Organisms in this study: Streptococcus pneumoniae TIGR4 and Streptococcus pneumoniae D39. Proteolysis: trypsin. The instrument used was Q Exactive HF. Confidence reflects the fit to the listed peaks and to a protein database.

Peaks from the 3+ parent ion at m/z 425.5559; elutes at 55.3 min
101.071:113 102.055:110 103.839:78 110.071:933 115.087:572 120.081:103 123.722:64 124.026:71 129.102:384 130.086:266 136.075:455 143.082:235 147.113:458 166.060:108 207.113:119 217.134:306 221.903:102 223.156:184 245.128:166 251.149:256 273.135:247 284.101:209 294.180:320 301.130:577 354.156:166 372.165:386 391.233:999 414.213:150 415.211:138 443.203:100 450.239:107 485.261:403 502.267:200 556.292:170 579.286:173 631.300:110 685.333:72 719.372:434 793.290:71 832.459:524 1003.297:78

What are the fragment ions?
Imm-Q (101.071), Imm-E (102.055), Imm-H (110.071), a2 (115.087), Imm-F (120.081), y1-18 (129.102), y1-17 (130.086), Imm-Y (136.075), b2 (143.082), y1 (147.113), int PF-28 (217.134), int HL-28 (223.156), int PF (245.128), int HL (251.149), int YH-28 (273.135), y2 (294.180), int YH (301.130), int AYH (372.165), y3 (391.233), int YHL (414.213), a4 (415.211), b4 (443.203), y8(2+) (485.261), y4-18 (502.267), b5 (556.292), y5-17 (631.300), y6 (719.372), y7 (832.459)

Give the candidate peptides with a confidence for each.
AAYHLAQEPFK - confident